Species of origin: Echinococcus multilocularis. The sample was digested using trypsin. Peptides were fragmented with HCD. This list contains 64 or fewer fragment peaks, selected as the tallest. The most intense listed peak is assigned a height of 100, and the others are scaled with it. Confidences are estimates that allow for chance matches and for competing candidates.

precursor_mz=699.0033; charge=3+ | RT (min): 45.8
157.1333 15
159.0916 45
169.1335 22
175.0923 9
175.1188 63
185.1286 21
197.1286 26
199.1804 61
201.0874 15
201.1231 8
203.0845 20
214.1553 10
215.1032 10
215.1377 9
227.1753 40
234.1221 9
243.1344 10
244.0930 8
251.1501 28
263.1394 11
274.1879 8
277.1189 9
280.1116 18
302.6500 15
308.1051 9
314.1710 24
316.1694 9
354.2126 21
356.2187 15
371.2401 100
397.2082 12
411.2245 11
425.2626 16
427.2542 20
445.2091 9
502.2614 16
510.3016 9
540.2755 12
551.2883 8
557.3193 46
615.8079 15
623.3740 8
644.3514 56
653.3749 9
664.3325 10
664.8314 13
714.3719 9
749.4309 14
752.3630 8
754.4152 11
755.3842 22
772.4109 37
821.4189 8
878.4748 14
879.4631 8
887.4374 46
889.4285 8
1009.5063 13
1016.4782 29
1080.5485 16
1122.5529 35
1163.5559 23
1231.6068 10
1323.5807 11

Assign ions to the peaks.
175.1188 y1, 274.1879 y2, 371.2401 y3, 557.3193 y4, 644.3514 y5, 772.4109 y6, 887.4374 y7, 1016.4782 y8, 1163.5559 y9, 227.1753 b2, 356.2187 b3, 427.2542 b4, 354.2126 y3-NH3, 755.3842 y6-NH3, 623.3740 b6-H2O, 754.4152 b7-H2O, 199.1804 a2, 157.1333 internal-AL-CO, 169.1335 internal-PV-CO, 185.1286 internal-AL, 197.1286 internal-PV, 201.0874 internal-EA, 215.1377 internal-LT, 243.1344 internal-LE, 244.0930 internal-DQ, 277.1189 internal-FE, 280.1116 internal-C[Carbamidomethyl]F-CO, 308.1051 internal-C[Carbamidomethyl]F, 314.1710 internal-LEA, 159.0916 imm(W)

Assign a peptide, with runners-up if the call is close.
LLEALTMC[Carbamidomethyl]FEDQSWPVR - 99%

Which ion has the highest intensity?
Identity of m/z 371.2401: y3 - the last 3 residues (PVR), charge 1+.

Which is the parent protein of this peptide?
Armadillo type fold (EmuJ_000222600, A0A087W110), residues 384 to 400.

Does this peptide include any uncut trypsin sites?
The peptide contains none.

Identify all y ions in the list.
y1, y2, y3, y4, y5, y6, y7, y8 and y9.